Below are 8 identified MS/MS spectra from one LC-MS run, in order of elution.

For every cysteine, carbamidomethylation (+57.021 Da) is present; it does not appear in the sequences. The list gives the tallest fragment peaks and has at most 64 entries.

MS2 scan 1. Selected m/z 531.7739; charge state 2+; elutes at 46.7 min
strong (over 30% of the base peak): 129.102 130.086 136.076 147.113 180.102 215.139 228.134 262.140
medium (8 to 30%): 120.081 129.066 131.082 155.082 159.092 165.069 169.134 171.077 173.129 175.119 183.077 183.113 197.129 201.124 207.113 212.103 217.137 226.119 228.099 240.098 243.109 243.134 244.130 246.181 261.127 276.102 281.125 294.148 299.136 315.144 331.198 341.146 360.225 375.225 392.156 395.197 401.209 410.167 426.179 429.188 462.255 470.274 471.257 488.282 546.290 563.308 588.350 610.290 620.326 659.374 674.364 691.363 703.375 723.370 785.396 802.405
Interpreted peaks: y1 +K = 147.113, y2 +V = 246.181, y3 +N = 360.225, y4 +Q = 488.282, y5 +W = 674.364, b2 +IM[Oxidation] = 261.127, y1-18 = 129.102, y1-17 = 130.086, y4-18 = 470.274, y4-17 = 471.257, y6-17 = 785.396, b2-64 = 197.129, W immonium = 159.092
Proposed peptide: IM[Oxidation]QWQNVK, firm
Modifications: oxidation on M2
Chemical formula: C47H75N13O13S
Calculated monoisotopic mass: 1061.5328 Da
Residues the ladder does not order: I1-M2
Further peaks fit a co-eluting peptide: GAVLISQTM[Oxidation]K (2+, m/z 532.30): b2 = 129.066, b3 = 228.134, y2 = 294.148, y3 = 395.197, y5 = 610.290, y6 = 723.370

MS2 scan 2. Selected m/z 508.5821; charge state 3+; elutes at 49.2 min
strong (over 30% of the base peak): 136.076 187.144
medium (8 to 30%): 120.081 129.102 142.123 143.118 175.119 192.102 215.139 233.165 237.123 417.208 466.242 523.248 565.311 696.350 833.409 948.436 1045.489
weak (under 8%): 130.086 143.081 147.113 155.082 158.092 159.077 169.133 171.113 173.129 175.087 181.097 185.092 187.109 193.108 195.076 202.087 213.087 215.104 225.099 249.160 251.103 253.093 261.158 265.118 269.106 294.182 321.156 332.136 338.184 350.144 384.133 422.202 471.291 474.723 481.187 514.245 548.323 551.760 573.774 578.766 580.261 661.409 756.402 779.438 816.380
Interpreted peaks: y1 +R = 175.119, y2 +Y = 338.184, y3 +Q = 466.242, y4 +V = 565.311, y5 +M = 696.350, y6 +H = 833.409, y6^2 = 417.208, y7 +D = 948.436, y7^2 = 474.723, y8 +P = 1045.489, y8^2 = 523.248, y9^2 +T = 573.774, b2 +TI = 215.139, y1-17 = 158.092, y2-17 = 321.156, y6-17 = 816.380, y8-18^2 = 514.245, a2 = 187.144, int PD-28 = 185.092, int PD = 213.087, int DH-28 = 225.099, int YT-28 = 237.123, int DH = 253.093, int YT = 265.118, int HM = 269.106, int PDH = 350.144, int DHM = 384.133, int PDHM = 481.187, Y immonium = 136.076
Proposed peptide: TIYTPDHMVQYR, firm
Modifications: none
Chemical formula: C68H102N18O20S
Calculated monoisotopic mass: 1522.7238 Da
Residues the ladder does not order: T1-I2

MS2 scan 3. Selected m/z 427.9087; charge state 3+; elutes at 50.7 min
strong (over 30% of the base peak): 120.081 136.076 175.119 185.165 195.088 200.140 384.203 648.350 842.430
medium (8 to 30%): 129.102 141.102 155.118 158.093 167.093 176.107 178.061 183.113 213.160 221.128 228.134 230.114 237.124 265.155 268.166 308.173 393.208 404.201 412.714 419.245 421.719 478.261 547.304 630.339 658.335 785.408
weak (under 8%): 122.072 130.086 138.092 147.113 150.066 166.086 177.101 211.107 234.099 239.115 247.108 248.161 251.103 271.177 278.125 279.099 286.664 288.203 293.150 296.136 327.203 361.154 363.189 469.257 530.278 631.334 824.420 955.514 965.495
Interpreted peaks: y1 +R = 175.119, y2 +L = 288.203, y3 +M = 419.245, y4 +Q = 547.304, y5 +T = 648.350, y6 +H = 785.408, y6^2 = 393.208, y7 +G = 842.430, y7^2 = 421.719, y8 +I = 955.514, y8^2 = 478.261, b2 +NL = 228.134, b3 +V = 327.203, y1-17 = 158.093, y2-17 = 271.177, y4-17 = 530.278, y5-18 = 630.339, y6-18^2 = 384.203, y7-18 = 824.420, y7-18^2 = 412.714, y8-18^2 = 469.257, b2-17 = 211.107, a2 = 200.140, int GH-28 = 167.093, int LV-28 = 185.165, int GH = 195.088, int LV = 213.160, int TQ = 230.114, int HT = 239.115, int GHT-18 = 278.125, int GHT = 296.136, int IGH = 308.173, int TQM = 361.154
Proposed peptide: NLVIGHTQMLR, firm
Modifications: none
Chemical formula: C55H96N18O15S
Calculated monoisotopic mass: 1280.7023 Da
Residues the ladder does not order: N1-L2

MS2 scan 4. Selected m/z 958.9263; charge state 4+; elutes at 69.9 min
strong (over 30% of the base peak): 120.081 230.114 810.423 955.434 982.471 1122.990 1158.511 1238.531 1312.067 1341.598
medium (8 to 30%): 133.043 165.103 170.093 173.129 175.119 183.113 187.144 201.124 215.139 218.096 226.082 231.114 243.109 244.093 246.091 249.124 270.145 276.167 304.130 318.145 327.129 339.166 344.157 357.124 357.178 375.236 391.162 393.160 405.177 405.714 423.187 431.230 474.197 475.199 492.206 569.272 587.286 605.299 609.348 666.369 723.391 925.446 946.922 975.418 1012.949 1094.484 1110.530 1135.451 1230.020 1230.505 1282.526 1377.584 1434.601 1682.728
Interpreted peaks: y1 +R = 175.119, y2 +T = 276.167, y3 +V = 375.236, y5 +PH = 609.348, y6 +G = 666.369, y7 +G = 723.391, y8 +S = 810.423, y8^2 = 405.714, y9 +D = 925.446, y10 +G = 982.471, y11 +Q = 1110.530, y13 +AC = 1341.598, y16 +PED = 1682.728, y18^2 +AR = 955.434, y19^2 +D = 1012.949, y20^2 +Y = 1094.484, y21^2 +G = 1122.990, y22^2 +A = 1158.511, y23^2 +C = 1238.531, y24^2 +F = 1312.067, y25^2 +M = 1377.584, y26^2 +N = 1434.601, b2 +LS = 201.124, y18-17^2 = 946.922, y23-17^2 = 1230.020, b2-18 = 183.113, b3-18 = 270.145, b4-18 = 357.178, b6-18 = 605.299, a2 = 173.129, int TI-28 = 187.144, int TI = 215.139, int NM-28 = 218.096, int TQ = 230.114, int FT-18 = 231.114, int QN = 243.109, int NM = 246.091, int FT = 249.124, int TQN = 344.157, int NMF = 393.160, int SSFT = 423.187, int TQNM = 475.199, F immonium = 120.081, C(cam) immonium = 133.043
Proposed peptide: LSSSFTITQNMFCAGYDARPEDACQGDSGGPHVTR, firm
Modifications: only the fixed ones
Chemical formula: C159H242N48O57S3
Calculated monoisotopic mass: 3831.6676 Da
Residues the ladder does not order: L1-S2, S3-Q9, A18-R19, P20-D22, A23-C24, P31-H32

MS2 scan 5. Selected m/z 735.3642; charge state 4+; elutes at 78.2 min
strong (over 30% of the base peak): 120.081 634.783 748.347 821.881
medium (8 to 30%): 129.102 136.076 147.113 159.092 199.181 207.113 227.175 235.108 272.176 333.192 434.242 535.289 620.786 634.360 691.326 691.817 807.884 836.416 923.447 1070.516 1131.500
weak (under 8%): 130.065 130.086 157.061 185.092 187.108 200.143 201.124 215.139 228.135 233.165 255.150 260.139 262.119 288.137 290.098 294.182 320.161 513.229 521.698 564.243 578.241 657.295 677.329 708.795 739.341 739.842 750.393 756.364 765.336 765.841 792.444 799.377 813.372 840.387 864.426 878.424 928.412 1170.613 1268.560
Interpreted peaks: y1 +K = 147.113, y2 +W = 333.192, y3 +T = 434.242, y4 +T = 535.289, y5 +V = 634.360, y7 +SD = 836.416, y8 +S = 923.447, y9 +F = 1070.516, b2 +IL = 227.175, b9 = 1131.500, b10 +H = 1268.560, b10^2 = 634.783, b11^2 +L = 691.326, b12^2 +N = 748.347, b13^2 +F = 821.881, b14^2 +I = 878.424, y1-18 = 129.102, y1-17 = 130.086, b12-18^2 = 739.341, b13-17^2 = 813.372, a2 = 199.181, int VT = 201.124, int FS-28 = 207.113, int LN = 228.135, int FS = 235.108, int TW-28 = 260.139, int NF = 262.119, int TW = 288.137, int SSD = 290.098, F immonium = 120.081, W immonium = 159.092, b12-18^2 13C = 739.842
Proposed peptide: ILEDMREEDHLNFILFSSDVTTWK, firm
Modifications: none
Chemical formula: C132H200N32O42S
Calculated monoisotopic mass: 2937.4219 Da
Residues the ladder does not order: E3-D9, S18-D19

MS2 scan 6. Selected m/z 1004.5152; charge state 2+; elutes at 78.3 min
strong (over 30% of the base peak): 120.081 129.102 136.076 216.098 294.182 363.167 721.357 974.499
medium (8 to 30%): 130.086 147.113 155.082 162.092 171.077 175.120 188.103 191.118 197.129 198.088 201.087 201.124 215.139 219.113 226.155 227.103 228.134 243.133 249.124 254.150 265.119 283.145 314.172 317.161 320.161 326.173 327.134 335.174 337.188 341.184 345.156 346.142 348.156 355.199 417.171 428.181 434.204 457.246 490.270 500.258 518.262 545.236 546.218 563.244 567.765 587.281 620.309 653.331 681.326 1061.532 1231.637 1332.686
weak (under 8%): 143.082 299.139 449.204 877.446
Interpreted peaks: y1 +K = 147.113, y2 +F = 294.182, y3 +Y = 457.246, y4 +Y = 620.309, y5 +T = 721.357, y7 +GV = 877.446, y8 +P = 974.499, y9 +S = 1061.532, y11 +GL = 1231.637, y12 +T = 1332.686, b2 +NT = 216.098, b3 +F = 363.167, b4 +A = 434.204, b5 +E = 563.244, y1-18 = 129.102, y1-17 = 130.086, b2-18 = 198.088, b3-18 = 345.156, b3-17 = 346.142, b5-18 = 545.236, b5-17 = 546.218, a2 = 188.103, a3 = 335.174, int PG = 155.082, int FA-28 = 191.118, int IT-18 = 197.129, int AE = 201.087, int LS = 201.124, int IT = 215.139, int FA = 219.113, int EI = 243.133, int TF = 249.124, int PGV = 254.150, int TY = 265.119, int YY-28 = 299.139, int AEI = 314.172, int TFA = 320.161, int YY = 327.134, int SPGV = 341.184, int FAE = 348.156, int GLSP = 355.199, int TYY = 428.181, int TFAE = 449.204, int PGVTY = 518.262, int PGVTYY = 681.326, F immonium = 120.081, Y immonium = 136.076
Proposed peptide: NTFAEITGLSPGVTYYFK, good
Modifications: none
Chemical formula: C95H138N20O28
Calculated monoisotopic mass: 2006.9989 Da
Residues the ladder does not order: N1-T2, G8-L9, G12-V13

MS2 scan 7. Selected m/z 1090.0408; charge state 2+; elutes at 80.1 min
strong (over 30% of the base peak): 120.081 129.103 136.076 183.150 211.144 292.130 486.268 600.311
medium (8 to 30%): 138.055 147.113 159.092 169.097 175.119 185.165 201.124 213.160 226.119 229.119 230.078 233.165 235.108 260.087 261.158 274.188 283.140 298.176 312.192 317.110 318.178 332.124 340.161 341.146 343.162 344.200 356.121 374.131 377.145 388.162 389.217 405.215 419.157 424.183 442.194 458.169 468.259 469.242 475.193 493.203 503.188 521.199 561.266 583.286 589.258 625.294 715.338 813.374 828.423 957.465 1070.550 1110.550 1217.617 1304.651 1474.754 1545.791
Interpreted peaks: y1 +K = 147.113, y2 +N = 261.158, y3 +G = 318.178, y4 +A = 389.217, y5 +P = 486.268, y6 +N = 600.311, y7 +D = 715.338, y8 +L = 828.423, y9 +E = 957.465, y10 +L = 1070.550, y11 +F = 1217.617, y12 +S = 1304.651, y14 +GL = 1474.754, y15 +A = 1545.791, b3 +GGD = 230.078, b4 +S = 317.110, b5 +G = 374.131, b6 +F = 521.199, y1-18 = 129.103, y5-17 = 469.242, y6-17 = 583.286, b5-18 = 356.121, b6-18 = 503.188, a6 = 493.203, int PA = 169.097, int LS = 201.124, int PAG = 226.119, int LD = 229.119, int SF = 235.108, int GDS = 260.087, int NPA = 283.140, int SGF = 292.130, int NPAG = 340.161, int LDN = 343.162, int SGFI = 405.215, F immonium = 120.081
Proposed peptide: GGDSGFIAGLSFLELDNPAGNK, firm
Modifications: none
Chemical formula: C96H147N25O33
Calculated monoisotopic mass: 2178.0593 Da
Residues the ladder does not order: G1-D3, G9-L10

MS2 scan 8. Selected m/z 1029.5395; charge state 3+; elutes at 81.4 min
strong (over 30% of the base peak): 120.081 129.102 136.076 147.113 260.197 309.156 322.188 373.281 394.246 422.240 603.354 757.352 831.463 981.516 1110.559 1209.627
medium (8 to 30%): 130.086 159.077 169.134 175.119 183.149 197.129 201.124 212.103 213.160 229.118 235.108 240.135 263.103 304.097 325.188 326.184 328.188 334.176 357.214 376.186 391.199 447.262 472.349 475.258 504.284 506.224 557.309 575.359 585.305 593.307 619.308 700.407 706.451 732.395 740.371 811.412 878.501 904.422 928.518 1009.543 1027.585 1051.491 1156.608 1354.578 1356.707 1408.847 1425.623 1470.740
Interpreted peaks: y1 +K = 147.113, y2 +L = 260.197, y3 +I = 373.281, y4 +V = 472.349, y6 +AY = 706.451, y8 +GD = 878.501, y9 +M = 1009.543, y10 +F = 1156.608, b2 +VE = 229.118, b3 +K = 357.214, b4 +F = 504.284, b5 +D = 619.308, b6 +L = 732.395, b7 +V = 831.463, b8 +P = 928.518, b9 +V = 1027.585, b26^2 = 1470.740, y1-18 = 129.102, y1-17 = 130.086, y24-18^2 = 1356.707, a2 = 201.124, int MGD = 304.097, int PPN = 309.156, int PNL = 325.188, int DLV = 328.188, int LYG = 334.176, int FDL = 376.186, int KFD = 391.199, int PPNL = 422.240, int AYVI = 447.262, int FDLV = 475.258, int PPNLY = 585.305, F immonium = 120.081, Y immonium = 136.076
Proposed peptide: VEKFDLVPVPPNLYGDFFMGDAYVILK, firm
Modifications: none
Chemical formula: C149H220N30O39S
Calculated monoisotopic mass: 3085.5875 Da
Residues the ladder does not order: V1-E2, P10-F17, G20-D21, A22-Y23

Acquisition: Digestion protease: trypsin. Instrument: Q Exactive, HCD.